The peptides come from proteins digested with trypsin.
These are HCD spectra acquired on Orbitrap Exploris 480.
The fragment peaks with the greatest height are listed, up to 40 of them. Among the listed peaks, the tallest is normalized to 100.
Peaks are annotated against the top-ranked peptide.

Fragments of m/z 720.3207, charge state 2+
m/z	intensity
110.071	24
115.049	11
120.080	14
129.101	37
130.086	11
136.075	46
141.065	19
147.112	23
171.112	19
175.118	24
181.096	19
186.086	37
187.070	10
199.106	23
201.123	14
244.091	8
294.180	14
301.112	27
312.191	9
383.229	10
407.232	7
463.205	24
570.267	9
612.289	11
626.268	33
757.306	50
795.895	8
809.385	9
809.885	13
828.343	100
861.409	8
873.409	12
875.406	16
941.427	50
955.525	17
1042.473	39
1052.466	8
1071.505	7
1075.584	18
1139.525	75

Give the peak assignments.
y1 +R at 175.118; y4 +GC[Carbamidomethyl]A at 463.205; y5 +Y at 626.268; y6 +M at 757.306; y7 +A at 828.343; y8 +L at 941.427; y9 +T at 1042.473; y10 +P at 1139.525; y10^2 at 570.267; b2 +GG at 115.049; b3 +A at 186.086; b4 +D at 301.112; b7 +PTL at 612.289; internal-PT-CO at 171.112; internal-PT-H2O at 181.096; internal-AD at 187.070; internal-PT at 199.106; internal-GAD at 244.091; internal-PTL-H2O at 294.180; internal-PTL at 312.191; internal-PTLA at 383.229; immonium Y at 136.075

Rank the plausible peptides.
#1 GGADPTLAMYGC[Carbamidomethyl]AR (high)

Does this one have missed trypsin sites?
Zero missed sites.

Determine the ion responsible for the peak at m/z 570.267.
m/z 570.267 is identified as y10^2, representing the last 10 residues (PTLAMYGCAR), charge 2+.

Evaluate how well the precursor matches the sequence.
Using the theoretical m/z of 720.3239, one obtains an error of -4.5 ppm.

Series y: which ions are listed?
y1, y4, y5, y6, y7, y8, y9 and y10.